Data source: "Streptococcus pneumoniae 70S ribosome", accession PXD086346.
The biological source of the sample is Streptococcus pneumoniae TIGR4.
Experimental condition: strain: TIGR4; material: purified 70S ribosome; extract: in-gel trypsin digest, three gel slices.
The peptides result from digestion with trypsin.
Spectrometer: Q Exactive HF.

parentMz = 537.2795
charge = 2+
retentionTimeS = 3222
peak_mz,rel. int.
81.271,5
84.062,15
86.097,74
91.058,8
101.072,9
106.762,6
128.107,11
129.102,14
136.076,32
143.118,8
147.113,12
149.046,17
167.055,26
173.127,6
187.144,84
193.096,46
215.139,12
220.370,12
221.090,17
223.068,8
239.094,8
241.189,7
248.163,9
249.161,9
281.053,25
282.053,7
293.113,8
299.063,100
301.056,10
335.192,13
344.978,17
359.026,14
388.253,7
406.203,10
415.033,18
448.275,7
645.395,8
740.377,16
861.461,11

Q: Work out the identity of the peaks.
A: 86.097 (imm. L/I), 129.102 (y1-H2O+), 136.076 (imm. Y), 147.113 (y1+), 193.096 (a2+), 221.090 (b2+), 248.163 (y2+), 335.192 (y3+), 448.275 (y4+), 740.377 (y6+)

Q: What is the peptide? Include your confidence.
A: GYIYEISTK
How sure: 0.99

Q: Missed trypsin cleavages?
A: There are none.

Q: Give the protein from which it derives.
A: Branched-chain amino acid transport system carrier protein (brnQ, A0A0H2UP06), residues 69 to 77.